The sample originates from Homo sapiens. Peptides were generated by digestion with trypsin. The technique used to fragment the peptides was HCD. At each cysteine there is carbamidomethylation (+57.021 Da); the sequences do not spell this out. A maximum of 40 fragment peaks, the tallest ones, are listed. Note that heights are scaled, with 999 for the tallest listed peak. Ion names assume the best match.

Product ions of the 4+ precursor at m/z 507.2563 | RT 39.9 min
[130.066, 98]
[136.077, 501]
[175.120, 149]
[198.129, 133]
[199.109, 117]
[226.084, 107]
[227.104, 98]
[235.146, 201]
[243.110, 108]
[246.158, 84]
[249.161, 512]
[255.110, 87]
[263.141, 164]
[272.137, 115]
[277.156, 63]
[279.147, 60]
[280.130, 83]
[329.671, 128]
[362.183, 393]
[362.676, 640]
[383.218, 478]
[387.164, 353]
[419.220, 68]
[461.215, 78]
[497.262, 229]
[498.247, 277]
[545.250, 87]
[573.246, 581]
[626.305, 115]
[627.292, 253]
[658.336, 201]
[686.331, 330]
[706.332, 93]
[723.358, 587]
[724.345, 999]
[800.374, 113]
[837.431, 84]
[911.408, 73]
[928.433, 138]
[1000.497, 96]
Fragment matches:
175.12 → y1
246.16 → y2
383.22 → y3
497.26 → y4
626.31 → y5
723.36 → y6
362.18 → y6++
272.14 → b2
387.16 → b3
573.25 → b4
686.33 → b5
800.37 → b6
928.43 → b7
706.33 → y6-NH3
255.11 → b2-NH3
911.41 → b7-NH3
545.25 → a4
658.34 → a5
199.11 → internal PE-CO
227.10 → internal PE
235.15 → internal VY-CO
243.11 → internal NQ
249.16 → internal YL-CO
263.14 → internal VY
277.16 → internal YL
136.08 → imm(Y)
Best match: DRDWINQVYLPENHAR 99%
Monoisotopic mass: 2024.9817 Da; Mass error: +7.1 ppm; Matched intensity: 66%; Backbone bonds with an ion: 12 of 15; Protein: 1-aminocyclopropane-1-carboxylate synthase-like protein 1 (ACCS, Q96QU6); Protein positions: 369-384; Taxon: Homo sapiens; Observed mass: 2024.996 Da